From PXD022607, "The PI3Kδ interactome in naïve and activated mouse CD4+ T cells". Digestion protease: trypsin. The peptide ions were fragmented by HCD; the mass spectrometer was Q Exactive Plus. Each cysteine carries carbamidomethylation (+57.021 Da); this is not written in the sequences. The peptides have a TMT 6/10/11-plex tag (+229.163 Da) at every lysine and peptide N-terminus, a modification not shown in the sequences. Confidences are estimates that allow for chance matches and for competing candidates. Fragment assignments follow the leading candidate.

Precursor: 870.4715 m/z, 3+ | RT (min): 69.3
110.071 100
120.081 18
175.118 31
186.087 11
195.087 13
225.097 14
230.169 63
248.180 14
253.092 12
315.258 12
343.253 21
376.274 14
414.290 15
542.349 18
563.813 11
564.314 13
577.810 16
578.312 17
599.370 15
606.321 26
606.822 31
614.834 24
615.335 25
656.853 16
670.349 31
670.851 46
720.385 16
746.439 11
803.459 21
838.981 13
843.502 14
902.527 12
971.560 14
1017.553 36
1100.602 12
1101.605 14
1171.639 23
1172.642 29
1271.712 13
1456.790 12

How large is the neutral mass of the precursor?
The neutral mass is 2608.393 Da, from (m/z − 1.00728) × 3.

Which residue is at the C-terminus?
Arginine, written R.

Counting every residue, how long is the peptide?
A total of 23 residues.

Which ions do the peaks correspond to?
  175.118 y1 +R
  843.502 y8
  971.560 y9 +Q
  1100.602 y10 +E
  1171.639 y11 +A
  343.253 b1 +L
  414.290 b2 +A
  542.349 b3 +Q
  599.370 b4 +G
  746.439 b5 +F
  803.459 b6 +G
  902.527 b7 +V
  1017.553 b8 +D
  577.810 b9^2 +H
  606.321 b10^2 +G
  670.349 b11^2 +Q
  315.258 a1
  186.087 QG internal
  195.087 HG internal
  225.097 DH-28 internal
  253.092 DH internal
  110.071 immonium H
  120.081 immonium F
  230.169 tag ion
  578.312 b9^2 13C
  606.822 b10^2 13C
  670.851 b11^2 13C
  1101.605 y10 13C
  1172.642 y11 13C

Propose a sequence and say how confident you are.
LAQGFGVDHGQVAEQSAGVLQLR (99%)

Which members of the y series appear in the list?
y1, y8, y9, y10 and y11.

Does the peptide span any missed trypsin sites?
None.